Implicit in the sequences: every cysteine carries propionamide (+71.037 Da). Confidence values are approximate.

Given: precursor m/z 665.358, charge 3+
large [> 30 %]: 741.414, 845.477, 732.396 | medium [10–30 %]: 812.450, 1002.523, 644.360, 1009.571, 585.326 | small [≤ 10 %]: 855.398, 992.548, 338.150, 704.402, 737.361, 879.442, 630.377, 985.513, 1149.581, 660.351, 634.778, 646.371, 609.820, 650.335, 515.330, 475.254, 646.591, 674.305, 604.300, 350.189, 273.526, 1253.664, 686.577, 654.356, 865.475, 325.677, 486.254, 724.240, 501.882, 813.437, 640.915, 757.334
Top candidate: KEDLVFIFW[+3.9949]APESAPLK [0.90]
Molecular formula: C96H144N20O26; Theoretical neutral mass: 1993.0561 Da; Explained intensity: 69%; Backbone bonds with an ion: 8 of 16; Order not shown by the fragments: K1-L4, E12-K17
Fragment assignments: 338.15 int FW[+3.9949], 475.25 int DLVF, 486.25 b4, 585.33 b5, 644.36 y6, 704.40 a6, 732.40 b6, 741.41 y7, 812.45 y8, 845.48 b7, 985.51 y9-NH3, 992.55 b8, 1002.52 y9, 1149.58 y10, 1253.66 b10

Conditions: The biological material was derived from Homo sapiens. Sample details: material: cerebral cortex; clinical group: Alzheimer disease; extract: sarkosyl-insoluble fraction. The digest was prepared with trypsin. Source instrument: timsTOF Pro.